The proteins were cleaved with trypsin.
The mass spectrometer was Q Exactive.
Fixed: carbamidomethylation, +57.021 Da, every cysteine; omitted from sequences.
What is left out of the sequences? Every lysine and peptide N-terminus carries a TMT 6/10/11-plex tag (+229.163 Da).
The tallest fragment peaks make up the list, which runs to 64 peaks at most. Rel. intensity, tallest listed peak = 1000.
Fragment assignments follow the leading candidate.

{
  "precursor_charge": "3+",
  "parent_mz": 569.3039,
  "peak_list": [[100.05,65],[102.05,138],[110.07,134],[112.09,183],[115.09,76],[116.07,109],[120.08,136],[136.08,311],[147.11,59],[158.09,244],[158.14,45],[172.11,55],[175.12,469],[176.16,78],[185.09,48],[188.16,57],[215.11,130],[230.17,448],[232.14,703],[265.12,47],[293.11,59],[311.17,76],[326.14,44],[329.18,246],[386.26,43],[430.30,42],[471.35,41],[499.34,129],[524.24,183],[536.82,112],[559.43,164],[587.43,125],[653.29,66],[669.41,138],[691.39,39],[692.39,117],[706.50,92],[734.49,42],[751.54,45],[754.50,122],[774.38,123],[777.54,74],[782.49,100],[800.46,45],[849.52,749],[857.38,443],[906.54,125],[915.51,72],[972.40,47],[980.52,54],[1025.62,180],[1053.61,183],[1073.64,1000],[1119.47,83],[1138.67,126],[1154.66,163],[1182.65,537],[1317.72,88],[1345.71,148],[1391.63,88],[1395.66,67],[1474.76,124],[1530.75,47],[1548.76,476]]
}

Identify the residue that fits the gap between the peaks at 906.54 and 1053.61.
gap=147.07; residue=phenylalanine (F); residue mass=147.07

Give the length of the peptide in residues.
10 amino acid residues.

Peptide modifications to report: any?
No, none to report.

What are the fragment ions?
y1 +R 175.12 | y2 +G 232.14 | y4 +YE 524.24 | y5 +E 653.29 | y7 +GF 857.38 | y8 +D 972.40 | y9 +F 1119.47 | b1 +K 587.43 | b2 +F 734.49 | b3 +D 849.52 | b4 +G 906.54 | b5 +F 1053.61 | b6 +E 1182.65 | b7 +Y 1345.71 | b8 +E 1474.76 | y1-NH3 158.09 | y2-NH3 215.11 | a1 559.43 | a2 706.50 | a5 1025.62 | a6 1154.66 | a7 1317.72 | internal EY-CO 265.12 | internal EY 293.11 | immonium E 102.05 | immonium R-NH3 112.09 | immonium F 120.08 | immonium Y 136.08 | intact tag 230.17

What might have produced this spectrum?
* KFDGFEYEGR: 0.99

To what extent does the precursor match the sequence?
The expected m/z is 569.3032, making the error +1.3 ppm.

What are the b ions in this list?
b1, b2, b3, b4, b5, b6, b7 and b8.